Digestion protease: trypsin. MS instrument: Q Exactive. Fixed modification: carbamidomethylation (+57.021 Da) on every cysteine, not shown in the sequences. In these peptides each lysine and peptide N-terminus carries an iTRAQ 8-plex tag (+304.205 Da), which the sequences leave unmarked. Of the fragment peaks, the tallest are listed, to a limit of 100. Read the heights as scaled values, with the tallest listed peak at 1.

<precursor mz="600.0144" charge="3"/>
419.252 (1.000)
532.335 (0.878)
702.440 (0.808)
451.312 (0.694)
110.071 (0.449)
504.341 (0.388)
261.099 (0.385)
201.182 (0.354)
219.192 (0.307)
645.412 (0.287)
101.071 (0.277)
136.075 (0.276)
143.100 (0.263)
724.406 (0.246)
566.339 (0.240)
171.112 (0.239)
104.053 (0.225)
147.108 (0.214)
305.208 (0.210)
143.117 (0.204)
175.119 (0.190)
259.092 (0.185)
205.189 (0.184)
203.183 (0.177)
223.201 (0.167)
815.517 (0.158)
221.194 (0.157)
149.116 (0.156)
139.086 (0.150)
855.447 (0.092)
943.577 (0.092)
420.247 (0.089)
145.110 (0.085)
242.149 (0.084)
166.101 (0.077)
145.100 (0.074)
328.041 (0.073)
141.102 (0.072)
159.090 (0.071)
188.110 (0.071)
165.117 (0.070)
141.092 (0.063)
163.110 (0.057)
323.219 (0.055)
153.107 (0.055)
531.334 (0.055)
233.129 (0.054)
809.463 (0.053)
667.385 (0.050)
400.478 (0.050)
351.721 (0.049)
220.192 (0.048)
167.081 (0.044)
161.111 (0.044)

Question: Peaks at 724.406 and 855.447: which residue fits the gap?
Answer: Gap: 131.041 | Match: methionine (M) | Residue mass: 131.040

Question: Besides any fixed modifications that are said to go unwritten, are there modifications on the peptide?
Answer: Yes, this peptide carries deamidation on N10.

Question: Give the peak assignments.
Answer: 101.071 [imm(Q)]; 104.053 [imm(M)]; 143.117 [int IG-CO]; 171.112 [int IG]; 242.149 [int LQ]; 305.208 [cleaved tag]; 419.252 [b1]; 451.312 [y1]; 504.341 [a2]; 532.335 [b2]; 566.339 [y2]; 645.412 [b3]; 667.385 [y3]; 702.440 [b4]; 724.406 [y4]; 815.517 [b5]; 855.447 [y5]; 943.577 [b6]

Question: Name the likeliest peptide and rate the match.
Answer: NIIGLQMGTN(deam)K (0.99)